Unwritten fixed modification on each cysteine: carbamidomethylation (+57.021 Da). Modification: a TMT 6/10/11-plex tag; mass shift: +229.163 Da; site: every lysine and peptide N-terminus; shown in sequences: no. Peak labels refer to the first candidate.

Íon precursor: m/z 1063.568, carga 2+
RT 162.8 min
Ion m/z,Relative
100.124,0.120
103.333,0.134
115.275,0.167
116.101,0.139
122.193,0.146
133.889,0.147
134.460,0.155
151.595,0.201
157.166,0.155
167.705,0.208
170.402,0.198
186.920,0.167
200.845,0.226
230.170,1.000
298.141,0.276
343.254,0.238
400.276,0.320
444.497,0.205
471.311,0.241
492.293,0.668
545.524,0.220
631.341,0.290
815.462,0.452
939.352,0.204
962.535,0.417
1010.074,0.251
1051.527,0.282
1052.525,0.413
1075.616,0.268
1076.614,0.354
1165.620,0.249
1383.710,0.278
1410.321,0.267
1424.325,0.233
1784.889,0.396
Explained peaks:
492.29 → y4
1051.53 → y9
343.25 → b1
400.28 → b2
471.31 → b3
631.34 → b4
815.46 → b6
962.54 → b7
1075.62 → b8
298.14 → int PEA
230.17 → whole tag
1076.61 → b8 13C
Likeliest peptide: LGACLAFLPEAFDFVAR
Confidence in the match: 99%
Formula: C97[13C]4H153N22[15N]O25S
Share of listed intensity explained: 50%
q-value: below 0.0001
From protein: CN hydrolase domain-containing protein (NIT1, A0ABI7YBL3)
Position in protein: 78-94
Taxon: Felis catus
Stretches of unproven order: L5-A6, P9-D13, F14-R17

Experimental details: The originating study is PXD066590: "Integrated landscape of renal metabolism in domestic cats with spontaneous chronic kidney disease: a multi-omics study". Sample organism: Felis catus. Recorded for this sample: material: kidney medulla. Proteolysis was carried out with trypsin. Tandem mass spectra were obtained on Orbitrap Fusion Lumos.